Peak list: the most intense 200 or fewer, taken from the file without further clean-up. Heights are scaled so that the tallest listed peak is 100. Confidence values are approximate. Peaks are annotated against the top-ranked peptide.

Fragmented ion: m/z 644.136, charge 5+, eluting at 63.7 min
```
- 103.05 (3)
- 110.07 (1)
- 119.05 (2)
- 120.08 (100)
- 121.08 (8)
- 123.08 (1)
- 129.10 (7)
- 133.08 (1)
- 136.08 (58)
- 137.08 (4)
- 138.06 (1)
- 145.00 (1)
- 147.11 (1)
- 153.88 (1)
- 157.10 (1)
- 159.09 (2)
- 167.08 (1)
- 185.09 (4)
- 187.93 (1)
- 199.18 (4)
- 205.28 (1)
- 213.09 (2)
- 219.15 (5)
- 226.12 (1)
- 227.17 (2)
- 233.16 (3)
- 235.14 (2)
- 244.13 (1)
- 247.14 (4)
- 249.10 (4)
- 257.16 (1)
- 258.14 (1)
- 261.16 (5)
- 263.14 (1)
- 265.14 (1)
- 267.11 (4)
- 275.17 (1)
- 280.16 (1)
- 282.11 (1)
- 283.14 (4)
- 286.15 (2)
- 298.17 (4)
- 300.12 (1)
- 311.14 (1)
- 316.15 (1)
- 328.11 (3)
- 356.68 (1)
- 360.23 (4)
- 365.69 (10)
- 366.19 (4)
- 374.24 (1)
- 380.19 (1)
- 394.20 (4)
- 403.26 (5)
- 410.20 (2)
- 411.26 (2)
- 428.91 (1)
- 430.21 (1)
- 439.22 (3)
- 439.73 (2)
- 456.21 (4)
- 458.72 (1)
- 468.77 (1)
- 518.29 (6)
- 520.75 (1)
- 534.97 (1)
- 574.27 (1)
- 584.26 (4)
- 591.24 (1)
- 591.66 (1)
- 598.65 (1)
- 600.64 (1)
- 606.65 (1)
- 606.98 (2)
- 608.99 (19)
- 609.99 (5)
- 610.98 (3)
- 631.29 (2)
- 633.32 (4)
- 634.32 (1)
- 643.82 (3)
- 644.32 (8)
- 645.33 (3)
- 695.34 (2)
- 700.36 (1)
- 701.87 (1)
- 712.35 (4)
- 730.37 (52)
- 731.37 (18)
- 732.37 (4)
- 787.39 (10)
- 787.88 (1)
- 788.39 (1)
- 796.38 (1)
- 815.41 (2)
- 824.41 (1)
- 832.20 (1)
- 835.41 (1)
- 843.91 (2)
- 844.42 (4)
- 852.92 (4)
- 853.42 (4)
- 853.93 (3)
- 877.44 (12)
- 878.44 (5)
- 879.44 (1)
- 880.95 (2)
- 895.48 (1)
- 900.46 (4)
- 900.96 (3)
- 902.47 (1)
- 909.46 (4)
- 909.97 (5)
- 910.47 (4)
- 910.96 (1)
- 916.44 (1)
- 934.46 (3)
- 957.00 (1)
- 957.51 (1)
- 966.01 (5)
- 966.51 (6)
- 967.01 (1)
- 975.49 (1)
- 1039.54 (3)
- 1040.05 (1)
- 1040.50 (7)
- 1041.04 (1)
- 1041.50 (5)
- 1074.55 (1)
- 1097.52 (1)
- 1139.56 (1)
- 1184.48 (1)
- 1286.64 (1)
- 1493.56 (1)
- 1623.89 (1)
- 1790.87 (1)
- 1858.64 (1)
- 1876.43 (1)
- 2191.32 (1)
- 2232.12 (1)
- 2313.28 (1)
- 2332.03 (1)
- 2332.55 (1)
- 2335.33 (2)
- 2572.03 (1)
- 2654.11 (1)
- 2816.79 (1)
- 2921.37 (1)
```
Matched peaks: y1 +K = 147.11 | y2 +Q = 275.17 | y3 +K = 403.26 | y4 +D = 518.29 | y5 +D = 633.32 | y7 +FP = 877.44 | y7 2+ = 439.22 | y8 +Y = 1040.50 | y8 2+ = 520.75 | y9 +V = 1139.56 | y10 +F = 1286.64 | y11 2+ +L = 700.36 | b2 +EH = 267.11 | b3 +I = 380.19 | b5 +GH[+57.0215] = 631.29 | b5 2+ = 316.15 | b6 3+ +V = 244.13 | b7 +W = 916.44 | b7 2+ = 458.72 | b13 2+ = 796.38 | b14 2+ +I = 852.92 | b15 2+ +I = 909.46 | b15 3+ = 606.65 | b16 2+ +L = 966.01 | b17 2+ +F = 1039.54 | b22 3+ = 900.46 | y1-H2O = 129.10 | y2-H2O = 257.16 | y2-NH3 = 258.14 | b2-H2O = 249.10 | b6-H2O = 712.35 | b6-H2O 2+ = 356.68 | b11-H2O 2+ = 695.34 | b13-NH3 2+ = 787.88 | b14-H2O 2+ = 843.91 | b14-NH3 2+ = 844.42 | b16-H2O 2+ = 957.00 | internal PS-CO = 157.10 | internal PS-H2O = 167.08 | internal PS = 185.09 | internal II-CO = 199.18 | internal DP = 213.09 | internal FV-CO = 219.15 | internal II = 227.17 | internal LF-CO = 233.16 | internal VY-CO = 235.14 | internal FV = 247.14 | internal LF = 261.16 | internal VY = 263.14 | internal PSI-H2O = 280.16 | internal DPS-H2O = 282.11 | internal YF-CO = 283.14 | internal VW = 286.15 | internal PSI = 298.17 | internal DPS = 300.12 | internal YF = 311.14 | internal PDD = 328.11 | internal LFV = 360.23 | internal ILF = 374.24 | internal FVY = 410.20 | internal PSII = 411.26 | internal PDDK = 456.21 | internal PDDKQ = 584.26 | H immonium = 110.07 | F immonium = 120.08 | Y immonium = 136.08 | W immonium = 159.09 | F immonium isotope = 121.08 | Y immonium isotope = 137.08 | y7 2+ isotope = 439.73 | b15 3+ isotope = 606.98 | y5 isotope = 634.32 | b14 2+ isotope = 853.42 | b14 2+ 2nd isotope = 853.93 | y7 isotope = 878.44 | y7 2nd isotope = 879.44 | b15 2+ isotope = 909.97 | b15 2+ 2nd isotope = 910.47 | b16-H2O 2+ isotope = 957.51 | b16 2+ isotope = 966.51 | b16 2+ 2nd isotope = 967.01 | b17 2+ isotope = 1040.05 | y8 isotope = 1041.50
ID: EHIGH[+57.0215]VWFTKDPSIILFVYFPDDKQK
Match confidence: moderate
Neutral mass: 3215.644 Da

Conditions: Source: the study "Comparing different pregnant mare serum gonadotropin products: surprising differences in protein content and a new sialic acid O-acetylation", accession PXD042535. Sample source (organism): Equus caballus. Sample conditions: material: pregnant mare serum gonadotropin product; product: company B. Digestion protease: trypsin. Acquisition instrument: Q Exactive.